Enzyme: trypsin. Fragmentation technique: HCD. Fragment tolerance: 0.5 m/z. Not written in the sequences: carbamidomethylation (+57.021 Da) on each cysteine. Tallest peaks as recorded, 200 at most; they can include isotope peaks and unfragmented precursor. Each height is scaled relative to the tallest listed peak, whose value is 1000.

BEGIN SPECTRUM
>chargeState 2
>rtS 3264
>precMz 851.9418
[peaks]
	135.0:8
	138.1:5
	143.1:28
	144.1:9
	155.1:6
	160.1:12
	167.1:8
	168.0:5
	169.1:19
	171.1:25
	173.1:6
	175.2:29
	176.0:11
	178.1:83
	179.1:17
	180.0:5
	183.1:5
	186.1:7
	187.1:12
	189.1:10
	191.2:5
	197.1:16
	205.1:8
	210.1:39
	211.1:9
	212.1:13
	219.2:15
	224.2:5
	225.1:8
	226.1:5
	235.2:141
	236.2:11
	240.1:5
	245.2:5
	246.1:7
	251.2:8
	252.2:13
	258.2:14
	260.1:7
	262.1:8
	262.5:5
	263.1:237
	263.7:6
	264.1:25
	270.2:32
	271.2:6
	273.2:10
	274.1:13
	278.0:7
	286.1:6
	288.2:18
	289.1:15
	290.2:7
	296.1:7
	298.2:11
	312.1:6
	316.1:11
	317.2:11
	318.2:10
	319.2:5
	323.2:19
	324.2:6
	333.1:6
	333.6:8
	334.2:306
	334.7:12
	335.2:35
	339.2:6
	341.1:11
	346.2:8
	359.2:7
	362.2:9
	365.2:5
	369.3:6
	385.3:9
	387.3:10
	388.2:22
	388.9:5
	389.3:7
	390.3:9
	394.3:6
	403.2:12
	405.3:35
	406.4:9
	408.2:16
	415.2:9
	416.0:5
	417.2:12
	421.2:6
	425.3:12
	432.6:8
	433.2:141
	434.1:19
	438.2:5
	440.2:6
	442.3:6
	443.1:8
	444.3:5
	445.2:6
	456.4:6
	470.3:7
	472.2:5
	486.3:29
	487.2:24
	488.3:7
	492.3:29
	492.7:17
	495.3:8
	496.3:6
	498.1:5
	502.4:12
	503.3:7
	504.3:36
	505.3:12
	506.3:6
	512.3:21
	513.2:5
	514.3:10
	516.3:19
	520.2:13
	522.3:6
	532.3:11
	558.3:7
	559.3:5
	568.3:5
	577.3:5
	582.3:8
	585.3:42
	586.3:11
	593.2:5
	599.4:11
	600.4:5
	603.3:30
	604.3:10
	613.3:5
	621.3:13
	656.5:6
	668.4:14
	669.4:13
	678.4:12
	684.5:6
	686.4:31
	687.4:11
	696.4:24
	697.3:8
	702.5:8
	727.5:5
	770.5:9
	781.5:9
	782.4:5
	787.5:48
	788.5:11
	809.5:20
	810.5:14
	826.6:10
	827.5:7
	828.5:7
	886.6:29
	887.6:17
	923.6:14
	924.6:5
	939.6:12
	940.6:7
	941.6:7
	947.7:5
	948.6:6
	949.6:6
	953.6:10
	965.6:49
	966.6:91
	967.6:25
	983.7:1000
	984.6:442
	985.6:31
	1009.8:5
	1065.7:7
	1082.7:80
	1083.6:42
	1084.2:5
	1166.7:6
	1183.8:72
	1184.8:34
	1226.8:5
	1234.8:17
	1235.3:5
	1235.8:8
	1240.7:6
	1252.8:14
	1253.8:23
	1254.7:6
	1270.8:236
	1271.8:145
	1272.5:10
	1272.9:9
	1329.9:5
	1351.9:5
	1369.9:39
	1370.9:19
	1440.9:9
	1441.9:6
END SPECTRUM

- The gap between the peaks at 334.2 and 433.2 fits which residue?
  The observed gap, 99.0, agrees with the residue mass of valine (V), 99.1.

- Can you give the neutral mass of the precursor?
  That works out to 1701.869 Da: (m/z − 1.00728) × 2.

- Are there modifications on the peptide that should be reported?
  Modifications to report: none.

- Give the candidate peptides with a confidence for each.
  DFAVSTVPVTSSSHLR
Confidence: confident

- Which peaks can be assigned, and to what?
  175.2: y1, 512.3: y4, 686.4: y6, 787.5: y7, 886.6: y8, 983.7: y9, 1082.7: y10, 1183.8: y11, 1270.8: y12, 1369.9: y13, 263.1: b2, 334.2: b3, 433.2: b4, 270.2: y2-H2O, 965.6: y9-H2O, 966.6: y9-NH3, 1253.8: y12-NH3, 603.3: b6-H2O, 235.2: a2, 405.3: a4, 434.1: b4 iso1, 513.2: y4 iso1, 604.3: b6-H2O iso1, 687.4: y6 iso1, 788.5: y7 iso1, 887.6: y8 iso1, 967.6: y9-NH3 iso1, 984.6: y9 iso1, 1083.6: y10 iso1, 1184.8: y11 iso1, 1254.7: y12-NH3 iso1, 1271.8: y12 iso1, 1370.9: y13 iso1

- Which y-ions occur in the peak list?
  y1, y4, y6, y7, y8, y9, y10, y11, y12 and y13.